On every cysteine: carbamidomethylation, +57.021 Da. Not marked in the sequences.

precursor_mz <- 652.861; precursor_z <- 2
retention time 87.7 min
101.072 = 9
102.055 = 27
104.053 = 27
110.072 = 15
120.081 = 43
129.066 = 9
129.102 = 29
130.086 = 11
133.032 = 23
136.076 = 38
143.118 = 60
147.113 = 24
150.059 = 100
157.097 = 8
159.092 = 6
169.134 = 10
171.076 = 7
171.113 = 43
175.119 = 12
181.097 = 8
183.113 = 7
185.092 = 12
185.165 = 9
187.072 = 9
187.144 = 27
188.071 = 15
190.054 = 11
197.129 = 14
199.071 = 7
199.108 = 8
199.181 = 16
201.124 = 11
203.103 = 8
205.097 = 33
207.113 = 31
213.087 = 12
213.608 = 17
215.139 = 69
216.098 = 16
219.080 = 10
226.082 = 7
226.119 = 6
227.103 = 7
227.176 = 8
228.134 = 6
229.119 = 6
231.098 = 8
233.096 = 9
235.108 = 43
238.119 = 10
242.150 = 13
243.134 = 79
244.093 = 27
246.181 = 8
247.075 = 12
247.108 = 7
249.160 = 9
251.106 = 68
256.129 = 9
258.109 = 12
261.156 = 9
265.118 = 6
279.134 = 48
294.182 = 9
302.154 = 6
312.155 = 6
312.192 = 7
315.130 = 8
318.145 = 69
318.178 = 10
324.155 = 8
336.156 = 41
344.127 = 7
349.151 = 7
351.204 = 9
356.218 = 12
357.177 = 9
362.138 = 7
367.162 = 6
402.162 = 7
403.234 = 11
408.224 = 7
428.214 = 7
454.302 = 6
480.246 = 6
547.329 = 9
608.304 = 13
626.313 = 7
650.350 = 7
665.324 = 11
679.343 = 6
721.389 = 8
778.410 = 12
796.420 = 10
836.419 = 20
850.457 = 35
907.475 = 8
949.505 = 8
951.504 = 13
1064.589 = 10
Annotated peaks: 102.06: Imm-E; 104.05: Imm-M; 129.10: y1-H2O; 130.09: y1-NH3; 147.11: y1; 215.14: a2; 243.13: b2; 246.18: y2; 356.22: b3; 547.33: y5; 836.42: y8; 949.51: y9
Leading candidate: LELLSSDGMLVK
P(correct): 99%
Matched intensity: 19%
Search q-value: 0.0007
Measured neutral mass: 1303.707 Da
Order taken from the database: L1-E2, S5-D7, G8-L10

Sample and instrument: The sample is from Staphylococcus aureus. Conditions of this sample: strain: SA191REV (sequence type 239); material: cells; medium: LB. Proteolytic enzyme: trypsin. The instrument used was Q Exactive HF.